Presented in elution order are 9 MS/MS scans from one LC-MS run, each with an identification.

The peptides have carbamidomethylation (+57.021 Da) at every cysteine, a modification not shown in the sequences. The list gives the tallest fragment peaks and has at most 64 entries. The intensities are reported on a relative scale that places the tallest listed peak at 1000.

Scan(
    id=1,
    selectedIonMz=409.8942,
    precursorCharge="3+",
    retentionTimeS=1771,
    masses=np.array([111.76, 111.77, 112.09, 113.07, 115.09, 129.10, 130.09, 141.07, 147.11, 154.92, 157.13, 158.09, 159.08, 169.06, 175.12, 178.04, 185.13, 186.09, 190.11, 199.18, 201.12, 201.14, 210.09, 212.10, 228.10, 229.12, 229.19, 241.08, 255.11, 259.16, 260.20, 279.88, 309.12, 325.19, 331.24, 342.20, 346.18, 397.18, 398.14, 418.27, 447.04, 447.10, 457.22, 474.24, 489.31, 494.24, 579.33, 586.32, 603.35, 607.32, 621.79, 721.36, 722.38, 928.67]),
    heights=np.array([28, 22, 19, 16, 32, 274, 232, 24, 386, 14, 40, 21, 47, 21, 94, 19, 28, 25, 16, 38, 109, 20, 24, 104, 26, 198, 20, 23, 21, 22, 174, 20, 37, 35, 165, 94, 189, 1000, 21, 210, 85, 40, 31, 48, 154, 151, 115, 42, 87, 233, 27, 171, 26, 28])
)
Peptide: EERPLNASALK - 0.99
Elemental formula: C52H90N16O18 | Precursor neutral mass: 1226.661 Da
Assigned peaks:
* 112.09 = imm(R-17)
* 129.10 = y1-18
* 130.09 = y1-17
* 141.07 = internal-AS-18
* 147.11 = y1
* 157.13 = internal-AL-28
* 158.09 = internal-NA-28
* 159.08 = internal-AS
* 185.13 = internal-AL
* 186.09 = internal-NA
* 201.12 = y4-17(2+)
* 241.08 = b2-18
* 260.20 = y2
* 325.19 = internal-PLN
* 331.24 = y3
* 397.18 = b3-18
* 418.27 = y4
* 489.31 = y5
* 494.24 = b4-18
* 586.32 = y6-17
* 603.35 = y6
* 607.32 = b5-18
* 721.36 = b6-18

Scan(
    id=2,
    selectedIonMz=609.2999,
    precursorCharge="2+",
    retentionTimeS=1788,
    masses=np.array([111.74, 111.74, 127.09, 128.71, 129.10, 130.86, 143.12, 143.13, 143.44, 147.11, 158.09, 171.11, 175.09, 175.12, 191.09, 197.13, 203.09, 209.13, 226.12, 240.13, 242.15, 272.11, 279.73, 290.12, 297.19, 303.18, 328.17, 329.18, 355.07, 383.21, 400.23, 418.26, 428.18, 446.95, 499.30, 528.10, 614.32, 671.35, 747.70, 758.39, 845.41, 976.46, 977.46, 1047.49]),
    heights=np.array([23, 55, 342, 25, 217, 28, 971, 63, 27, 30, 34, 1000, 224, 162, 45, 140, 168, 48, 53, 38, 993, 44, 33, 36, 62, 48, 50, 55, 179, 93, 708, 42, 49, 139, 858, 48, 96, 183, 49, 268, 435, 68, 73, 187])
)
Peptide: AVAMSSGDVPGAR - 0.99
Elemental formula: C49H84N16O18S | Precursor neutral mass: 1216.585 Da
Assigned peaks:
* 143.12 = a2
* 158.09 = y1-17
* 171.11 = b2
* 175.09 = internal-AM-28
* 175.12 = y1
* 197.13 = internal-VP
* 203.09 = internal-AM
* 226.12 = internal-PGA
* 242.15 = b3
* 272.11 = internal-AMS-18
* 290.12 = internal-AMS
* 303.18 = y3
* 383.21 = y4-17
* 400.23 = y4
* 499.30 = y5
* 614.32 = y6
* 671.35 = y7
* 758.39 = y8
* 845.41 = y9
* 976.46 = y10
* 977.46 = y10 M+1
* 1047.49 = y11

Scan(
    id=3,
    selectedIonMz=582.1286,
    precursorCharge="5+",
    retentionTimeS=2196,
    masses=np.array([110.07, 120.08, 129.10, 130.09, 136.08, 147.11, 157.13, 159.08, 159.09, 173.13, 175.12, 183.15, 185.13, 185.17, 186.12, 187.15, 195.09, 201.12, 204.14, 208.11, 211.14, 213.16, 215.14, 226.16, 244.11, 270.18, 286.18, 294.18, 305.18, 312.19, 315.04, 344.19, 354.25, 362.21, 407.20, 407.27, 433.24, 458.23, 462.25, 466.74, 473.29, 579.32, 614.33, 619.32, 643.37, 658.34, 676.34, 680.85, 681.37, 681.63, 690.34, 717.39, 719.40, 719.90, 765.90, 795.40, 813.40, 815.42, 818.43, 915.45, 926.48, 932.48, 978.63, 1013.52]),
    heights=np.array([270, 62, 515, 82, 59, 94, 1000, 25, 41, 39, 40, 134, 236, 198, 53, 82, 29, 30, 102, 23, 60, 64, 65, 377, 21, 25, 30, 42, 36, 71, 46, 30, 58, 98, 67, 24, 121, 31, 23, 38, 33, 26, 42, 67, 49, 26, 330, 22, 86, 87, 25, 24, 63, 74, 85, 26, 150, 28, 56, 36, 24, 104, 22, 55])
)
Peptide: ALTGFRNNKNPKKPLTLSLHGWAGTGK - 0.99
Elemental formula: C131H212N40O35 | Precursor neutral mass: 2905.607 Da
Assigned peaks:
* 110.07 = imm(H)
* 120.08 = imm(F)
* 129.10 = y1-18
* 130.09 = y1-17
* 147.11 = y1
* 157.13 = a2
* 159.08 = internal-TG
* 159.09 = imm(W)
* 173.13 = internal-LS-28
* 183.15 = internal-PL-28
* 185.13 = b2
* 186.12 = y2-18
* 187.15 = internal-LT-28
* 195.09 = internal-HG
* 201.12 = internal-LS
* 204.14 = y2
* 211.14 = internal-PL
* 215.14 = internal-LT
* 226.16 = internal-PK
* 244.11 = internal-GW
* 286.18 = b3
* 294.18 = internal-PLT-18
* 305.18 = y3
* 312.19 = internal-PLT
* 344.19 = y4-18
* 354.25 = internal-PKK
* 362.21 = y4
* 407.20 = y8(2+)
* 433.24 = y5
* 462.25 = internal-TGFR
* 614.33 = y12(2+)
* 619.32 = y6
* 658.34 = y7-18
* 676.34 = y7
* 719.40 = y14(2+)
* 719.90 = y14(2+) M+1
* 795.40 = y8-18
* 813.40 = y8
* 926.48 = y9
* 1013.52 = y10

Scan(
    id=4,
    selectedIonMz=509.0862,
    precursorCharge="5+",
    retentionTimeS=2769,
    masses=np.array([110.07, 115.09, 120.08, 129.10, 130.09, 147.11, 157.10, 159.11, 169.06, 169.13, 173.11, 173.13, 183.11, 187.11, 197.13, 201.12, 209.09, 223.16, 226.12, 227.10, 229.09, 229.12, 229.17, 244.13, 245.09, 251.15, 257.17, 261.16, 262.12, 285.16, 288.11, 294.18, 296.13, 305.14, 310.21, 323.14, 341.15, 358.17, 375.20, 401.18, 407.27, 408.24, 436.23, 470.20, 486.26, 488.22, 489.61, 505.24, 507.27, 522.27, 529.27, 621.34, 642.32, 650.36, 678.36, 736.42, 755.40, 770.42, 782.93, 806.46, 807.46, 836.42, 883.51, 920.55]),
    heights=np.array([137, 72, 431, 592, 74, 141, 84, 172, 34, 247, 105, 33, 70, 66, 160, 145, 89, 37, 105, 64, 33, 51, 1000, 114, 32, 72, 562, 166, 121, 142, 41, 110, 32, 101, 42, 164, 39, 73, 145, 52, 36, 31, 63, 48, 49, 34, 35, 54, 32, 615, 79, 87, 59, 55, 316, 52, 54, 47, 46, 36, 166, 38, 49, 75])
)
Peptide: KREDIQLKDLEPVLSVGVFNNK - 0.90
Elemental formula: C113H189N31O35 | Precursor neutral mass: 2540.395 Da
Assigned peaks:
* 120.08 = imm(F)
* 129.10 = y1-18
* 130.09 = y1-17
* 147.11 = y1
* 244.13 = y2-17
* 261.16 = y2
* 310.21 = internal-PVL
* 358.17 = y3-17
* 375.20 = y3
* 401.18 = internal-RED
* 486.26 = internal-KDLE
* 505.24 = y4-17
* 522.27 = y4
* 529.27 = b4
* 621.34 = y5
* 678.36 = y6
* 770.42 = b6
* 782.93 = b13(2+)
* 883.51 = b7

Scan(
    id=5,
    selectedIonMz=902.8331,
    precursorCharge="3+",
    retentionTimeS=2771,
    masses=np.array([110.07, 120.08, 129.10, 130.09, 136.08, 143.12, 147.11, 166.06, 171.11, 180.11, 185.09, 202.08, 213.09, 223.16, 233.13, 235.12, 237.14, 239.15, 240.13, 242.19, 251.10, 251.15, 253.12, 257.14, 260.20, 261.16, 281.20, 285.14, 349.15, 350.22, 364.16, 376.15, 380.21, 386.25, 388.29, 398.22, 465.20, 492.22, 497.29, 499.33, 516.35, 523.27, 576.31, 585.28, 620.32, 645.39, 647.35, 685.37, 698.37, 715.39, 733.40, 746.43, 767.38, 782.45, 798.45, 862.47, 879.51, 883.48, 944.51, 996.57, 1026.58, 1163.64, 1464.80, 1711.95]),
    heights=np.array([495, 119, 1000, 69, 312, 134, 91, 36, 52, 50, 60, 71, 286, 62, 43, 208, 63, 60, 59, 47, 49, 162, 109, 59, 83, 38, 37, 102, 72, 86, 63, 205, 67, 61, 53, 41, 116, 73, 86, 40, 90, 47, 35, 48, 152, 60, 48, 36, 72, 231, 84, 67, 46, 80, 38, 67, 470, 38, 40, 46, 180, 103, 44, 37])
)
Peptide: GLKSNFVHLFVSTLHFPHEQKIK - 0.99
Elemental formula: C128H196N34O31 | Precursor neutral mass: 2705.477 Da
Assigned peaks:
* 110.07 = imm(H)
* 120.08 = imm(F)
* 129.10 = y1-18
* 130.09 = y1-17
* 143.12 = a2
* 147.11 = y1
* 171.11 = b2
* 242.19 = y2-18
* 260.20 = y2
* 281.20 = b3-18
* 349.15 = internal-SNF
* 350.22 = internal-VHL
* 364.16 = internal-PHE
* 386.25 = b4
* 388.29 = y3
* 398.22 = internal-HLF
* 492.22 = internal-PHEQ
* 497.29 = internal-FVHL
* 499.33 = y4-17
* 516.35 = y4
* 523.27 = internal-HEQK
* 620.32 = internal-PHEQK
* 645.39 = y5
* 647.35 = b6
* 733.40 = internal-PHEQKI
* 746.43 = b7
* 782.45 = y6
* 879.51 = y7
* 883.48 = b8
* 996.57 = b9
* 1026.58 = y8
* 1163.64 = y9
* 1464.80 = y12

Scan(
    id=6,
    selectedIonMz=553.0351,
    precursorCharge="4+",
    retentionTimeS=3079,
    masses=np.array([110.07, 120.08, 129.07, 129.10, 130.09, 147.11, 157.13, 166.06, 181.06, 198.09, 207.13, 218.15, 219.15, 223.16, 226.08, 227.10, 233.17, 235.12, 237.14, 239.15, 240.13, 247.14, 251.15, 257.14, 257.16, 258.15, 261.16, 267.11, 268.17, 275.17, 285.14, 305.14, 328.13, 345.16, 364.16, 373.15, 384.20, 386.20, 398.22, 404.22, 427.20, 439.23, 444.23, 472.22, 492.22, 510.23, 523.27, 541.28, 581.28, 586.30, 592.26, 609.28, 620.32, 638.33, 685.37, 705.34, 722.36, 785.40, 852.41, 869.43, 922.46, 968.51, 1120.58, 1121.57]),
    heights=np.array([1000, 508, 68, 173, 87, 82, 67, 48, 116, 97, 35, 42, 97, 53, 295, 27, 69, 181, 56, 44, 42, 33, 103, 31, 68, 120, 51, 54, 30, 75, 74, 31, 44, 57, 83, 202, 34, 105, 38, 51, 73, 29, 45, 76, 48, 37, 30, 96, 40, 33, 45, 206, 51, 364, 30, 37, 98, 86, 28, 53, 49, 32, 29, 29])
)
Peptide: [+42.0106]-SNFVHLFVSTLHFPHEQK - 0.90
Elemental formula: C104H149N27O27 | Precursor neutral mass: 2208.111 Da
Assigned peaks:
* 110.07 = imm(H)
* 120.08 = imm(F)
* 129.10 = y1-18
* 130.09 = y1-17
* 147.11 = y1
* 207.13 = internal-PH-28
* 219.15 = internal-FV-28
* 223.16 = internal-HL-28
* 226.08 = b2-18
* 233.17 = internal-LF-28
* 235.12 = internal-PH
* 237.14 = internal-VH
* 247.14 = internal-FV
* 251.15 = internal-HL
* 257.14 = internal-HF-28
* 257.16 = y2-18
* 258.15 = y2-17
* 261.16 = internal-LF
* 267.11 = internal-HE
* 275.17 = y2
* 285.14 = internal-HF
* 305.14 = b5-18(2+)
* 364.16 = internal-PHE
* 373.15 = b3-18
* 384.20 = internal-FVH
* 386.20 = y3-18
* 398.22 = internal-HLF
* 404.22 = y3
* 439.23 = internal-STLH
* 444.23 = b7(2+)
* 472.22 = b4-18
* 492.22 = internal-PHEQ
* 523.27 = y4-18
* 541.28 = y4
* 609.28 = b5-18
* 620.32 = y5-18
* 638.33 = y5
* 722.36 = b6-18
* 785.40 = y6
* 869.43 = b7-18
* 922.46 = y7
* 968.51 = b8-18

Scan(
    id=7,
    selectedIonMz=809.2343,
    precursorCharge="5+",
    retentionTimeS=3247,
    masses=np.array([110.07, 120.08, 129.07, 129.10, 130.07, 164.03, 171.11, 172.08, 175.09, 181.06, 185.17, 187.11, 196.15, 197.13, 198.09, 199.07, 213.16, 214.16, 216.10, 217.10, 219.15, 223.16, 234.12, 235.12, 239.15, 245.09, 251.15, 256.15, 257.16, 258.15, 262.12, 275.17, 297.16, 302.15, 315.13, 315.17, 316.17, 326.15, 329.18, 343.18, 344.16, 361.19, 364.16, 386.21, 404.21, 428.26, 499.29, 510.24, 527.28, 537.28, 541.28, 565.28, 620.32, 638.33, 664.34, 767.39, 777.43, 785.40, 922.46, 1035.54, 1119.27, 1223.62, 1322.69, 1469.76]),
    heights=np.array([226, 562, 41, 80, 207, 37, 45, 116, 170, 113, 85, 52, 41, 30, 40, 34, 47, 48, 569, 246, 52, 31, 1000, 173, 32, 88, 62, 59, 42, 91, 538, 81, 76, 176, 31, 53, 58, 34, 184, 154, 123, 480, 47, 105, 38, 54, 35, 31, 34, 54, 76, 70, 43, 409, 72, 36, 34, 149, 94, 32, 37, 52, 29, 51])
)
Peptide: NFVSQIVAENLHPKGLKSNFVHLFVSTLHFPHEQK - 0.90
Elemental formula: C188H285N51O49 | Precursor neutral mass: 4041.135 Da
Assigned peaks:
* 110.07 = imm(H)
* 120.08 = imm(F)
* 129.10 = y1-18
* 171.11 = internal-VA
* 185.17 = internal-IV-28
* 187.11 = internal-VS
* 198.09 = internal-SQ-18
* 213.16 = internal-IV
* 216.10 = internal-SQ
* 223.16 = internal-LH-28
* 234.12 = a2
* 245.09 = b2-17
* 251.15 = internal-LH
* 257.16 = y2-18
* 258.15 = y2-17
* 262.12 = b2
* 275.17 = y2
* 297.16 = internal-VSQ-18
* 315.13 = internal-AEN
* 315.17 = internal-VSQ
* 329.18 = internal-SQI
* 343.18 = b3-18
* 344.16 = b3-17
* 361.19 = b3
* 364.16 = internal-PHE
* 386.21 = y3-18
* 404.21 = y3
* 541.28 = y4
* 620.32 = y5-18
* 638.33 = y5
* 767.39 = y6-18
* 785.40 = y6
* 922.46 = y7
* 1035.54 = y8
* 1223.62 = y10
* 1322.69 = y11
* 1469.76 = y12

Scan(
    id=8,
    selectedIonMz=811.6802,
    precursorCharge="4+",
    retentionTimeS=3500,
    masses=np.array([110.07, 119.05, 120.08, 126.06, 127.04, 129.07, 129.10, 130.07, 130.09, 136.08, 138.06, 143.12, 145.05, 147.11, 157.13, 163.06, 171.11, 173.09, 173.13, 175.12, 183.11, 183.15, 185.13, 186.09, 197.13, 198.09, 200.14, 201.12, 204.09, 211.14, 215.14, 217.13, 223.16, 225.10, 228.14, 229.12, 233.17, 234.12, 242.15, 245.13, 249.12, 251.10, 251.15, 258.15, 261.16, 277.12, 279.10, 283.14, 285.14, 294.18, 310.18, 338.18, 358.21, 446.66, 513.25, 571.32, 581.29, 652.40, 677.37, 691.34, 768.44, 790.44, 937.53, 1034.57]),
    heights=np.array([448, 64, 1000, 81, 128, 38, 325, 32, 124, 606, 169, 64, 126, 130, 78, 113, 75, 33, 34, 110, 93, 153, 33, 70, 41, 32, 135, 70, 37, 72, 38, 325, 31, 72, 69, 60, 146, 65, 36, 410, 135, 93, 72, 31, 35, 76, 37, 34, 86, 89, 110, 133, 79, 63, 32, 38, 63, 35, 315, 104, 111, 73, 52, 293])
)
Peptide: HSGLWHSGLIDKNLIDYFIPFLPLEYR - 0.90
Elemental formula: C156H227N37O39 | Precursor neutral mass: 3242.692 Da
Assigned peaks:
* 110.07 = imm(H)
* 120.08 = imm(F)
* 136.08 = imm(Y)
* 175.12 = y1
* 225.10 = b2
* 258.15 = internal-SGL
* 338.18 = y2
* 358.21 = internal-FIP
* 581.29 = b5
* 677.37 = y5
* 790.44 = y6
* 937.53 = y7
* 1034.57 = y8

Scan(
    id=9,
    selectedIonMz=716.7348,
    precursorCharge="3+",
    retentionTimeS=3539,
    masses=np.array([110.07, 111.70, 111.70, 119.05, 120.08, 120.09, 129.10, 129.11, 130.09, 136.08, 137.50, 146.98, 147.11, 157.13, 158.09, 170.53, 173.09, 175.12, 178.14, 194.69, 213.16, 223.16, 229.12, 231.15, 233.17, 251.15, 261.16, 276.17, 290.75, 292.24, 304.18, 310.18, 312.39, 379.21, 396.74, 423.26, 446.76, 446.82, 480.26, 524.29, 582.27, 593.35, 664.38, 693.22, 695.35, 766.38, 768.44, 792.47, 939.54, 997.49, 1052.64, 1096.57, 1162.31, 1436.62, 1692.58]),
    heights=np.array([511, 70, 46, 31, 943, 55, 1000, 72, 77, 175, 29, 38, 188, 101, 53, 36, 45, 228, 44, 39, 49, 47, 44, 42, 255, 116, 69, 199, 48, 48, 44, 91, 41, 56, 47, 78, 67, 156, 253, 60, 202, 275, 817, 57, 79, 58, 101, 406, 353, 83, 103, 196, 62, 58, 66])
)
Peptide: LFGQHLATEVIFKALTGFR - 0.99
Elemental formula: C102H158N26O25 | Precursor neutral mass: 2147.183 Da
Assigned peaks:
* 110.07 = imm(H)
* 120.08 = imm(F)
* 158.09 = y1-17
* 173.09 = internal-AT
* 175.12 = y1
* 213.16 = internal-VI
* 223.16 = internal-HL-28
* 229.12 = internal-EV
* 233.17 = a2
* 251.15 = internal-HL
* 261.16 = b2
* 276.17 = internal-FK
* 304.18 = y2-18
* 379.21 = y3
* 396.74 = y7(2+)
* 480.26 = y4
* 593.35 = y5
* 664.38 = y6
* 792.47 = y7
* 939.54 = y8
* 1052.64 = y9
* 1096.57 = b10

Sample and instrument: Material from Homo sapiens was analysed. Proteolysis was carried out with trypsin. Fragmentation was carried out by HCD.